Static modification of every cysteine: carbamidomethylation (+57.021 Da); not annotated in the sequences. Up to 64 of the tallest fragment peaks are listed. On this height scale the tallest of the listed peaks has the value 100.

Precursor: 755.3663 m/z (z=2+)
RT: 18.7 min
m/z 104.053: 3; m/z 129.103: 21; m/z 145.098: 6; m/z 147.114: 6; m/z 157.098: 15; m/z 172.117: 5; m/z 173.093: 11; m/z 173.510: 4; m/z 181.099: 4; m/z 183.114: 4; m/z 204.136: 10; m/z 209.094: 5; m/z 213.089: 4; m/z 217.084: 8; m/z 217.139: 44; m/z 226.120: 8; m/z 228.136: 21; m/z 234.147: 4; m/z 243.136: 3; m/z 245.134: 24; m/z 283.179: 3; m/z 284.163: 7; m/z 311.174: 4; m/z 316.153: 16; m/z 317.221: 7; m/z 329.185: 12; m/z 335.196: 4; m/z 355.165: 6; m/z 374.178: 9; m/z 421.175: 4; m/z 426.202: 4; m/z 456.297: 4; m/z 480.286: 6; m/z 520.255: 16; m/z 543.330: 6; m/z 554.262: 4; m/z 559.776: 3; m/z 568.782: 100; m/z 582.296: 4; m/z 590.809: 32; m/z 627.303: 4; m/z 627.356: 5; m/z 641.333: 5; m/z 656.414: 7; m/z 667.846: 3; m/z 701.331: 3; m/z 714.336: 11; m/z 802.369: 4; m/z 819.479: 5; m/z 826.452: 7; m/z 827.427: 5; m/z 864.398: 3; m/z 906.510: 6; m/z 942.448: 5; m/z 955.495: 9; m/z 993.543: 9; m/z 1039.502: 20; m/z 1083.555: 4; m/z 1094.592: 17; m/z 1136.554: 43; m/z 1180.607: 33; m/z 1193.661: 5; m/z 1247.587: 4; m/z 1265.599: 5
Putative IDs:
- MLEPPDLSYETSK 0.99
Modifications: none | Precursor error: +7.4 ppm | Share of listed intensity explained: 52% | Bonds covered: 10 of 12 | Protein: Pyruvate dehydrogenase E1 component subunit alpha, mitochondrial (PDA1, P16387) | Protein positions: 66-78 | Organism: Saccharomyces cerevisiae | Specificity: one end was not made by the enzyme
Ion assignments: y(1) +K 147.114; y(2) +S 234.147; y(3) +T 335.196; y(5) +YE 627.303; y(6) +S 714.336; y(7) +L 827.427; y(8) +D 942.448; y(9) +P 1039.502; y(9) 2+ 520.255; y(10) +P 1136.554; y(10) 2+ 568.782; y(11) +E 1265.599; b(2) +ML 245.134; b(3) +E 374.178; y(1)-H2O 129.103; y(10)-H2O 2+ 559.776; y(11)-H2O 1247.587; a(2) 217.139; PD internal 213.089; LE internal 243.136; DLS internal 316.153; M immonium 104.053

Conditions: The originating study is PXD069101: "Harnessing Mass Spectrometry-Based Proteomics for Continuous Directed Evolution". The sample derives from Saccharomyces cerevisiae. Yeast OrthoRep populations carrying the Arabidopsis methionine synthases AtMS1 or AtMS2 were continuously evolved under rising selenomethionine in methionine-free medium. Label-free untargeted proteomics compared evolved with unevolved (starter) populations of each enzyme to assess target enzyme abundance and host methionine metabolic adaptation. Sample details: method: nano C18 LC, Orbitrap Fusion DDA, label-free. Digestion: trypsin. MS/MS fragmentation: HCD.